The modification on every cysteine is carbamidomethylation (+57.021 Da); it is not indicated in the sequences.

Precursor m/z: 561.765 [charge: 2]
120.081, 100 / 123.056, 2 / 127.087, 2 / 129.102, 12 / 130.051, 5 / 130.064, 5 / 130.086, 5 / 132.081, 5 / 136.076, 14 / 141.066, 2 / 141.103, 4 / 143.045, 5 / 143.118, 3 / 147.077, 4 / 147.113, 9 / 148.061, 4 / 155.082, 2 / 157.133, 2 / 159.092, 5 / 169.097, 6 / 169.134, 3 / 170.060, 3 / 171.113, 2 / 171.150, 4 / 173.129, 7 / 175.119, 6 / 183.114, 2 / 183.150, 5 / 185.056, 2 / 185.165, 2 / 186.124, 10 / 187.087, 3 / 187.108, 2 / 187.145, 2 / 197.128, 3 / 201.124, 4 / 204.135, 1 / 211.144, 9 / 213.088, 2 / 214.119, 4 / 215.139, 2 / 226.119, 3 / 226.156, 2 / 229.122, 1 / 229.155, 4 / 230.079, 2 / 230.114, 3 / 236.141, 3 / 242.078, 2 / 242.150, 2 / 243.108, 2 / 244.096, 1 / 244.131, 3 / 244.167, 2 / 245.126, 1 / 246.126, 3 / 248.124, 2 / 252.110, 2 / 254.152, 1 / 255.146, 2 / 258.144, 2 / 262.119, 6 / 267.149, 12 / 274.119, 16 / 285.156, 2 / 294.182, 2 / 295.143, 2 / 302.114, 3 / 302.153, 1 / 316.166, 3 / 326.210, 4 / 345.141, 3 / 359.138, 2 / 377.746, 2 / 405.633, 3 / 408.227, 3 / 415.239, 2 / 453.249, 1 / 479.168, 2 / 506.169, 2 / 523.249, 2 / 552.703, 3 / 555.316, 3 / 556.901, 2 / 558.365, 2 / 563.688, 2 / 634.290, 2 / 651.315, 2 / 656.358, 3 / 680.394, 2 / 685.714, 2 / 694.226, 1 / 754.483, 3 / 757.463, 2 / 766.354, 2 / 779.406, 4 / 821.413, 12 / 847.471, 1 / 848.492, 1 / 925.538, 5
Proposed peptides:
#1 DWGLQDNFK - 99%
Formula: C51H71N13O16; Explained intensity: 39%; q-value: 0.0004
Ions assigned: 120.081 [F immonium], 274.119 [a2], 821.413 [y7], 129.102 [y1-H2O], 147.113 [y1], 159.092 [W immonium], 130.086 [y1-NH3], 302.114 [b2], 408.227 [y3], 651.315 [y5], 294.182 [y2], 359.138 [b3], 523.249 [y4], 634.290 [y5-NH3]

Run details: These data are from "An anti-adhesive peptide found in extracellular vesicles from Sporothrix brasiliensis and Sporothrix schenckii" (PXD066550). Source organism: Sporothrix sp. Protein cleavage by trypsin. Spectra from Orbitrap Exploris 480, fragmentation method HCD.